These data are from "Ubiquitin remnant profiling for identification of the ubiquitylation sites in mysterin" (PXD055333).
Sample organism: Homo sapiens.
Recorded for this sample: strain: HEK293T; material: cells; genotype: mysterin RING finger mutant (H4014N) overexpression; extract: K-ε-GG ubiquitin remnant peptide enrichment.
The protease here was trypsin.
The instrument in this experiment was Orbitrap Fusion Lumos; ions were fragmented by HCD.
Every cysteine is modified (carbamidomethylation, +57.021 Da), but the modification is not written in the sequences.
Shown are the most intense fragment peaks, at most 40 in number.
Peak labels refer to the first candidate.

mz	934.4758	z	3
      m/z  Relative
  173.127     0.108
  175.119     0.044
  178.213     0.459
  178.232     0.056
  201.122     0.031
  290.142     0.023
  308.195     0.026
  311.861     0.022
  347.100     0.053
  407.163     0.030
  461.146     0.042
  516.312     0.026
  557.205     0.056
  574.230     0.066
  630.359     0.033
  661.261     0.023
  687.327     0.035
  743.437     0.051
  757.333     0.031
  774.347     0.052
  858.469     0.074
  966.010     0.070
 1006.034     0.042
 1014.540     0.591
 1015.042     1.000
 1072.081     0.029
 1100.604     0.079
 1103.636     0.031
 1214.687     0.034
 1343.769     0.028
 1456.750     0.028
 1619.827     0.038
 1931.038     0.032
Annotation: 175.119 (y1 +R) | 290.142 (y2 +D) | 516.312 (y4 +LL) | 630.359 (y5 +N) | 743.437 (y6 +L) | 858.469 (y7 +D) | 1100.604 (y8 +K(gg)) | 1456.750 (y11 +DQL) | 1619.827 (y12 +Y) | 1931.038 (y15 +PLT) | 966.010 (y15++) | 1014.540 (y16++ +P) | 201.122 (b2 +TV) | 661.261 (b6) | 774.347 (b7 +L) | 1006.034 (y16-NH3++) | 173.127 (a2) | 308.195 (int(LPP)) | 347.100 (int(CGE)) | 461.146 (int(CGEN)) | 1015.042 (y16++ iso1)
Proposed peptide: TVCGENLPPLTYDQLK(gg)DLNLLDR (almost certain)
PTMs: a diglycine remnant of ubiquitin on K16 | Precursor error: -0.3 ppm | Matched intensity: 74% | Cleavages seen: 13 of 22 | Protein match: Lanosterol 14-alpha demethylase (CYP51A1, Q16850) | Protein positions: 349-371 | Organism: Homo sapiens | Observed mass: 2800.406 Da